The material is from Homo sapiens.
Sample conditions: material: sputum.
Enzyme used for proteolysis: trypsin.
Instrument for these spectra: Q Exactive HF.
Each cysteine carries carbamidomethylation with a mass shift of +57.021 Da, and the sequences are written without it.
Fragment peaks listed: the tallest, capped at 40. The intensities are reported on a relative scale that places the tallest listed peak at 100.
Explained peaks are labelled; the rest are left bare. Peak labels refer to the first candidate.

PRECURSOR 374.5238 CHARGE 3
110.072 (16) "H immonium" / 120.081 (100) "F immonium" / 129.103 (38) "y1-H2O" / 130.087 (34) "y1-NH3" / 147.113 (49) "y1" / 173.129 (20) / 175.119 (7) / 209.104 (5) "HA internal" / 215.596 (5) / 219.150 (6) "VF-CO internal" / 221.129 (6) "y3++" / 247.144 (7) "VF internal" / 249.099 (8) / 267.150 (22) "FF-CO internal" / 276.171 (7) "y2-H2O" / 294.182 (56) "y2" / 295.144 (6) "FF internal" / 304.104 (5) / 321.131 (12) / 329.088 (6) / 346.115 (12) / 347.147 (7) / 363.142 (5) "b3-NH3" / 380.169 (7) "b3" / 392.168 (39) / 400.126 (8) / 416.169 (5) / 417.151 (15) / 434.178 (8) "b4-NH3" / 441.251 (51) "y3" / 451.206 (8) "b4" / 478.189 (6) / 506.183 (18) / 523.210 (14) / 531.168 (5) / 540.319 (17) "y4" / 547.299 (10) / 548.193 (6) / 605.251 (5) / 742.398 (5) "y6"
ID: NQHAMVFFK
Match confidence: 0.99
Other candidates: none
Mods: none; Theoretical neutral mass: 1120.5488 Da; Matched intensity: 68%; Bonds covered: 6 of 8; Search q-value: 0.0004; Residues whose order the peaks leave open: N1-H3